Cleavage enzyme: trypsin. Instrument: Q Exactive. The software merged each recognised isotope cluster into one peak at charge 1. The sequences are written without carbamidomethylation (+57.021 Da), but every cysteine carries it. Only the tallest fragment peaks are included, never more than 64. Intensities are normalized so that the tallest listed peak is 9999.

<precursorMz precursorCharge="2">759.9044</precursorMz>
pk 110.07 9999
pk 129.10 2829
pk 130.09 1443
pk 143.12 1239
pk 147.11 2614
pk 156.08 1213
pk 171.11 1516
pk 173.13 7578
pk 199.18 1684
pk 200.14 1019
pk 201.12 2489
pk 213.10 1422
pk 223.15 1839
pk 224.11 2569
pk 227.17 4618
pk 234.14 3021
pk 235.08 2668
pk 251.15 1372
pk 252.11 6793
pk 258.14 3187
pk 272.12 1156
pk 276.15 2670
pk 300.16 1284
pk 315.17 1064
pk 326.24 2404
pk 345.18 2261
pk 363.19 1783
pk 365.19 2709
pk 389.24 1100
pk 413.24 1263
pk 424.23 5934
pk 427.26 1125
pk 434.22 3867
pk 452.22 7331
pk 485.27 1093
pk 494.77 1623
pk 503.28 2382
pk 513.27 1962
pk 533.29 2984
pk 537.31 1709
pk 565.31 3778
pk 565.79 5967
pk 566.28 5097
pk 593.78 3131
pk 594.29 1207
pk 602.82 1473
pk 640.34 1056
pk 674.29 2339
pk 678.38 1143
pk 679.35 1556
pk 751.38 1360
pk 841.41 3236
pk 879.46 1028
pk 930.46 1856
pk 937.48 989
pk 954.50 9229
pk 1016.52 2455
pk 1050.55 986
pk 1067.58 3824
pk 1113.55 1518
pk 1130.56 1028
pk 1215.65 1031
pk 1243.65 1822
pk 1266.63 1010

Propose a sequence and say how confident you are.
- TVNHILSNHNIEK (prob. 99%)

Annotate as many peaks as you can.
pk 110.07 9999 imm. H
pk 129.10 2829 y1-H2O
pk 130.09 1443 y1-NH3
pk 143.12 1239 ?
pk 147.11 2614 y1
pk 156.08 1213 ?
pk 171.11 1516 ?
pk 173.13 7578 a2
pk 199.18 1684 int. IL-CO
pk 200.14 1019 ?
pk 201.12 2489 b2
pk 213.10 1422 ?
pk 223.15 1839 int. HI-CO
pk 224.11 2569 int. NH-CO
pk 227.17 4618 int. IL
pk 234.14 3021 ?
pk 235.08 2668 ?
pk 251.15 1372 int. HI
pk 252.11 6793 int. NH
pk 258.14 3187 y2-H2O
pk 272.12 1156 ?
pk 276.15 2670 y2
pk 300.16 1284 ?
pk 315.17 1064 b3
pk 326.24 2404 ?
pk 345.18 2261 ?
pk 363.19 1783 ?
pk 365.19 2709 int. NHI
pk 389.24 1100 y3
pk 413.24 1263 ?
pk 424.23 5934 a4
pk 427.26 1125 ?
pk 434.22 3867 ?
pk 452.22 7331 b4
pk 485.27 1093 y4-H2O
pk 494.77 1623 ?
pk 503.28 2382 y4
pk 513.27 1962 ?
pk 533.29 2984 ?
pk 537.31 1709 a5
pk 565.31 3778 b5
pk 565.79 5967 b10²⁺
pk 566.28 5097 ?
pk 593.78 3131 ?
pk 594.29 1207 ?
pk 602.82 1473 y10²⁺
pk 640.34 1056 y5
pk 674.29 2339 ?
pk 678.38 1143 b6
pk 679.35 1556 ?
pk 751.38 1360 precursor-NH3²⁺
pk 841.41 3236 y7
pk 879.46 1028 b8
pk 930.46 1856 ?
pk 937.48 989 y8-NH3
pk 954.50 9229 y8
pk 1016.52 2455 b9
pk 1050.55 986 y9-NH3
pk 1067.58 3824 y9
pk 1113.55 1518 b10-NH3
pk 1130.56 1028 b10
pk 1215.65 1031 a11
pk 1243.65 1822 b11
pk 1266.63 1010 ?

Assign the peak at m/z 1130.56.
Peak m/z 1130.56 -> b10: the first 10 residues (TVNHILSNHN), charge 1+.

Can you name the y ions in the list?
y1, y2, y3, y4, y5, y7, y8, y9 and y10.

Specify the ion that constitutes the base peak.
The peak at m/z 110.07 is assigned to imm. H, which represents the immonium ion of histidine.